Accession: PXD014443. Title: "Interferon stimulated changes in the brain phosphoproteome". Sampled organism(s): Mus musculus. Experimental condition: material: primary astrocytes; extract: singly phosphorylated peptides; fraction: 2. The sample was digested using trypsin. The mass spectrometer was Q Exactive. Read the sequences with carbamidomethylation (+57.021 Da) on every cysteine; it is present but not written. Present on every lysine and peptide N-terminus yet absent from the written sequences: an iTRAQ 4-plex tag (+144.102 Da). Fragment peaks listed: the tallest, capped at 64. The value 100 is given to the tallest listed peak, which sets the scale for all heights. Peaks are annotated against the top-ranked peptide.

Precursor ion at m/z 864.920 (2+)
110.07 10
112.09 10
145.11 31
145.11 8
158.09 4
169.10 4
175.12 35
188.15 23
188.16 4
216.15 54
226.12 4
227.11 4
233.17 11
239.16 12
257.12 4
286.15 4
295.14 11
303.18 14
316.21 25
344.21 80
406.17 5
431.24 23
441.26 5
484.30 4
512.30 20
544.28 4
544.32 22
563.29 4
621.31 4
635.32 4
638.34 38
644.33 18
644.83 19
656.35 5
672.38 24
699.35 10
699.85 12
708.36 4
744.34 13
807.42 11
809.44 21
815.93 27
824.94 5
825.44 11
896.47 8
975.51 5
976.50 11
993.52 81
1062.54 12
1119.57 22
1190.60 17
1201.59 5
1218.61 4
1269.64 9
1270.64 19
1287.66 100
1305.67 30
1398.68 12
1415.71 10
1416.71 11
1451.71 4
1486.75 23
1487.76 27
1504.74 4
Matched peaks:
110.07  imm H
112.09  imm R-NH3
145.11  whole tag
158.09  y1-NH3
169.10  internal-PA
175.12  y1
188.15  a1
216.15  b1
226.12  internal-QP
257.12  internal-QQ
286.15  y2-NH3
303.18  y2
316.21  a2
344.21  b2
431.24  y3
441.26  b3
484.30  a4
512.30  b4
544.32  y4
563.29  internal-PSHQI
638.34  b6-H3PO4
644.33  y12-H3PO4++
644.83  y12-H3PO4++ isotope
672.38  y5
708.36  y13-H3PO4++
809.44  y6
815.93  prec-H3PO4++
896.47  y7
975.51  y8-H2O
976.50  y8-NH3
993.52  y8
1062.54  y9-H3PO4
1119.57  y10-H3PO4
1190.60  y11-H3PO4
1287.66  y12-H3PO4
1415.71  y13-H3PO4
1416.71  y13-H3PO4 isotope
Likeliest peptide: AQPAGS(+79.97)PSHQIQQR (99%)
Modifications: phosphorylation on S6
Theoretical neutral mass: 1727.8226 Da
Bond coverage: 12 of 13
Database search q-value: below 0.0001
Protein match: Retinoblastoma-like protein 2 (Rbl2, Q64700)
Species: Mus musculus
Precursor neutral mass: 1727.825 Da
Stretches of unproven order: G5-S6